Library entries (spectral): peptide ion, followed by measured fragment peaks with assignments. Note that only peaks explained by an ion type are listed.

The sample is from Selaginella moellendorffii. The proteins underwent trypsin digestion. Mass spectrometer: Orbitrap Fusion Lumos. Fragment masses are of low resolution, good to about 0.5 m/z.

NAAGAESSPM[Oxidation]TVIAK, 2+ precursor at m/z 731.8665
639.71 / 86% = y13++; 722.72 / 100% = prec-H2O++; 775.67 / 42% = y7; 862.61 / 54% = y8; 949.78 / 95% = y9;
950.73 / 31% = y9 M+1; 1078.71 / 47% = y10; 1206.80 / 63% = y12; 1207.88 / 46% = y12 M+1
Match confidence: 98%

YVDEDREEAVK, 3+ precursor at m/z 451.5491
235.20 / 10% = a2; 263.17 / 4% = b2; 424.01 / 3% = y7++; 488.56 / 3% = y8++; 546.05 / 100% = y9++;
595.59 / 18% = y10++
Match confidence: 99%